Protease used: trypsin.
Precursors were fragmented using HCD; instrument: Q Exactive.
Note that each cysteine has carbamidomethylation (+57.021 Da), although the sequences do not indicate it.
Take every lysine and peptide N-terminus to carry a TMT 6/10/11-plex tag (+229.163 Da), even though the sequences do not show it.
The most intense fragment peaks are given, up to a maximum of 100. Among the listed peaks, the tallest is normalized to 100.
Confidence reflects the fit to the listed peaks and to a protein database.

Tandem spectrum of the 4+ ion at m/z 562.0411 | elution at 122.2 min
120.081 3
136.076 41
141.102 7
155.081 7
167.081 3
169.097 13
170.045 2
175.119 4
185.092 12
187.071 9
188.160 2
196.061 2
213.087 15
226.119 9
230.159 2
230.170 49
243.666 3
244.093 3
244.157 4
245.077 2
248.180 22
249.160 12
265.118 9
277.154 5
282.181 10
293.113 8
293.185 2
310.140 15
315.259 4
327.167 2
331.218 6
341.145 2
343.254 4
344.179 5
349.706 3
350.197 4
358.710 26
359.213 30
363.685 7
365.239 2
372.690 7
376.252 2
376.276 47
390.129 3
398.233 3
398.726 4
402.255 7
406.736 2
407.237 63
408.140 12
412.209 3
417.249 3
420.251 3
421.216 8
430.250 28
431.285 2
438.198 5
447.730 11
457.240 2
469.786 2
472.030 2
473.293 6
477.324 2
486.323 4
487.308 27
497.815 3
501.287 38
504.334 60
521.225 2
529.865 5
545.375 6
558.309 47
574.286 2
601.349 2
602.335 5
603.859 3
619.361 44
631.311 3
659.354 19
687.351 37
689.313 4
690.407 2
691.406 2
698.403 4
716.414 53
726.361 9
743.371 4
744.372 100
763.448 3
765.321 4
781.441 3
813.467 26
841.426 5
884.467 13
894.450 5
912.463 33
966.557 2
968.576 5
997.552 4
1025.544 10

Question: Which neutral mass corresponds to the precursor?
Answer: It comes to 2244.135 Da, via (m/z − 1.00728) × 4.

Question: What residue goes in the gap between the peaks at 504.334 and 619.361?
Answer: The spacing comes out at 115.027. That corresponds to aspartate (D), residue mass 115.027.

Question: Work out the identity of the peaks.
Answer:
y1 +K	376.276
y2 +Q	504.334
y3 +D	619.361
y4 +P	716.414
y4++	358.710
y5 +P	813.467
y5++	407.237
b1 +E	359.213
b2 +A	430.250
b3 +A	501.287
b4 +G	558.309
b5 +E	687.351
b6 +G	744.372
b7 +P	841.426
b8 +A	912.463
b9 +L	1025.544
y2-H2O	486.323
y2-NH3	487.308
y2-NH3++	244.157
y3-H2O	601.349
y3-NH3	602.335
y4-H2O	698.403
y4-H2O++	349.706
y4-NH3++	350.197
y5-H2O++	398.233
y5-NH3++	398.726
b6-H2O	726.361
b8-H2O	894.450
a1	331.218
a2	402.255
a3	473.293
a5	659.354
a8	884.467
a9	997.552
int. PA-CO	141.102
int. GP	155.081
int. PA	169.097
int. DP-CO	185.092
int. GE	187.071
int. DP	213.087
int. GPA	226.119
int. DQ	244.093
int. ED	245.077
int. LY-CO	249.160
int. YE-CO	265.118
int. LY	277.154
int. PAL	282.181
int. YE	293.113
int. DPP	310.140
int. PDQ	341.145
int. YED-H2O	390.129
int. YED	408.140
int. PPDQ	438.198
int. LYED	521.225
int. PALYE	574.286
int. PALYED	689.313
imm Y	136.076
whole tag	230.170

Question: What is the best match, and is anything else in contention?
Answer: EAAGEGPALYEDPPDQK
Match confidence: high

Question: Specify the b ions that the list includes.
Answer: b1, b2, b3, b4, b5, b6, b7, b8 and b9.